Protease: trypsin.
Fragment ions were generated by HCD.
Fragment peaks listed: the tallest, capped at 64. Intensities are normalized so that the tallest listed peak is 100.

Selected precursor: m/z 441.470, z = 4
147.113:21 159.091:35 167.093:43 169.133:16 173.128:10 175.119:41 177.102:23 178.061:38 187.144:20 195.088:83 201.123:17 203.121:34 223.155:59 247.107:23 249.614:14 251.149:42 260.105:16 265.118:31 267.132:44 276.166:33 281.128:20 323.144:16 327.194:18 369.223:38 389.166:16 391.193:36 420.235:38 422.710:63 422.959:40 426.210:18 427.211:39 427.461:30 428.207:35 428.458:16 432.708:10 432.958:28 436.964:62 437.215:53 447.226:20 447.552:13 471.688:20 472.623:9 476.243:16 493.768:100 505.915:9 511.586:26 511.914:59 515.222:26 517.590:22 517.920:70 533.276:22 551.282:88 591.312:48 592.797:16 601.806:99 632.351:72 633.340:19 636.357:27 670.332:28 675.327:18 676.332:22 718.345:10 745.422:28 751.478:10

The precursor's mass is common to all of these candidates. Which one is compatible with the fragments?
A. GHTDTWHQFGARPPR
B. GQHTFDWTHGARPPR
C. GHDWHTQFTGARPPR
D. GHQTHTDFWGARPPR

D, GHQTHTDFWGARPPR. Matched fragment ions of the b and y series: 4 for A, 6 for B, 4 for C and 13 for D.

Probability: 99%
Interpreted peaks:
175.119,y1
369.223,y3
327.194,y6^2
420.235,y7^2
493.768,y8^2
551.282,y9^2
601.806,y10^2
670.332,y11^2
447.226,y11^3
427.211,y14^4
195.088,b2
323.144,b3
281.128,b5^2
389.166,b7^2
636.357,y6-17
592.797,y10-18^2
167.093,a2
436.964,precursor-18^4
437.215,precursor-17^4
159.091,immonium W
427.461,y14^4 iso1